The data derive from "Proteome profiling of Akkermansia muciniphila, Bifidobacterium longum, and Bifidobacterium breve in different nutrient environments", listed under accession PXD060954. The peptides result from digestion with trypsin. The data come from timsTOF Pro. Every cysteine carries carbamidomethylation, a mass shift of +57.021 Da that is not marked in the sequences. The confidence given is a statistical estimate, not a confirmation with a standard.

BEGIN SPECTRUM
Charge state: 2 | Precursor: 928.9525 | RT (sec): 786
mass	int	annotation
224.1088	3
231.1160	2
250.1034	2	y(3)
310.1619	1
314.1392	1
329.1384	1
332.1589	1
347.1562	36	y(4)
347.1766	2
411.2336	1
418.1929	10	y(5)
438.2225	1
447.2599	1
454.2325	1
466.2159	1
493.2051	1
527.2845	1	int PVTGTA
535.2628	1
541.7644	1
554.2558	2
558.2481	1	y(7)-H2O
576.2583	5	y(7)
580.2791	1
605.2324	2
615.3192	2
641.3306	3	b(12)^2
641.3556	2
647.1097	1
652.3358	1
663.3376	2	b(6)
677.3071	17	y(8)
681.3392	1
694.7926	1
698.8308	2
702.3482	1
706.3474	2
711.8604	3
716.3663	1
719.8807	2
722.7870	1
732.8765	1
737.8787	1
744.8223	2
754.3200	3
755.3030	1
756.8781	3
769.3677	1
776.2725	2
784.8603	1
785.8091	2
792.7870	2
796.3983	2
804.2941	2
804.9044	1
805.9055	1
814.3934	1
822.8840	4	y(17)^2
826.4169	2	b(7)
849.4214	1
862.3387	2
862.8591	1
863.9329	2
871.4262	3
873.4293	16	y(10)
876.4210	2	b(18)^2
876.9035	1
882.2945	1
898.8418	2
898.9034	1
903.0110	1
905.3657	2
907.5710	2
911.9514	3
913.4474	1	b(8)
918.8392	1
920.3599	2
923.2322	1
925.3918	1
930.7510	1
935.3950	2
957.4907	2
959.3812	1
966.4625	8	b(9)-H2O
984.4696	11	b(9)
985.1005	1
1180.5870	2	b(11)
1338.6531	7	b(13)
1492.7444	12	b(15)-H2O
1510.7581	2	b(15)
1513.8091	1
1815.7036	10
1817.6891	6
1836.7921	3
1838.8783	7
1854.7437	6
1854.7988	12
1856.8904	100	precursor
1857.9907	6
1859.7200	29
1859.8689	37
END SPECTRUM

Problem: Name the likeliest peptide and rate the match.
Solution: VLPHESYSAPVTGTAPSGS (near certain, 99%)

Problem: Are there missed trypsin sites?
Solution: There are none.